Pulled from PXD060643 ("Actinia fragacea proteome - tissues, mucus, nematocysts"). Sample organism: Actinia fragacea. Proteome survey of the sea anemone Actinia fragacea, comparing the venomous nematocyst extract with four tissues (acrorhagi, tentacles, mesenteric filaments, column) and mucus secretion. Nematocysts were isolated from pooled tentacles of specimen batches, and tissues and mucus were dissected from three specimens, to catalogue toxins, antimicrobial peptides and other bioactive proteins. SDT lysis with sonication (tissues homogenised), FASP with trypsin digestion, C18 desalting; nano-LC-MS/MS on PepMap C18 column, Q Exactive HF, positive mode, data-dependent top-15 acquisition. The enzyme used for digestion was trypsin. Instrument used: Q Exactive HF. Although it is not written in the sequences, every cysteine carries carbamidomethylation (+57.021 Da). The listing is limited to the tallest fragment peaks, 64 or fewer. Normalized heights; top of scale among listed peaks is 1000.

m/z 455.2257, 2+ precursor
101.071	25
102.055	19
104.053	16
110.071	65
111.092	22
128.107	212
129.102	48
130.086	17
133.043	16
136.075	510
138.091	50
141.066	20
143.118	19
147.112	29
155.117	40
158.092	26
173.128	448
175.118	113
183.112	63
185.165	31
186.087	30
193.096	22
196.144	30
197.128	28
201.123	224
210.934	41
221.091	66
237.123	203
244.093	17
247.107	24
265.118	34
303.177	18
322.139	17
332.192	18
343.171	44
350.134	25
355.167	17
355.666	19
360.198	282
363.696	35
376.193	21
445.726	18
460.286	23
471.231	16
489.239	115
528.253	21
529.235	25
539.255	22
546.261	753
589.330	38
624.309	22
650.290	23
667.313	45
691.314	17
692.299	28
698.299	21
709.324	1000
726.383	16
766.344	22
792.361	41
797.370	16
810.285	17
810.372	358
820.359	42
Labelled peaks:
| m/z | ion |
|---|---|
| 102.055 | imm(E) |
| 136.075 | imm(Y) |
| 158.092 | y1-NH3 |
| 173.128 | a2 |
| 175.118 | y1 |
| 183.112 | b2-H2O |
| 186.087 | int GGA |
| 193.096 | int YG-CO |
| 201.123 | b2 |
| 221.091 | int YG |
| 244.093 | int GEG |
| 265.118 | y6-NH3++ |
| 303.177 | y3 |
| 322.139 | int TYG |
| 343.171 | y4-NH3 |
| 350.134 | int YGE |
| 355.167 | y7++ |
| 360.198 | y4 |
| 471.231 | y5-H2O |
| 489.239 | y5 |
| 528.253 | y6-H2O |
| 529.235 | y6-NH3 |
| 546.261 | y6 |
| 691.314 | y7-H2O |
| 692.299 | y7-NH3 |
| 709.324 | y7 |
| 792.361 | y8-H2O |
| 810.372 | y8 |
Shortlist:
1) VTYGEGGAR (prob. 0.99)
Mods: none; Theoretical neutral mass: 908.4352 Da; Mass error: +1.8 ppm; Bonds covered: 7 of 8; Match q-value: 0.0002; Protein: Phosphate carrier protein, mitochondrial-like (LOC116303277, A0A6P8IP76)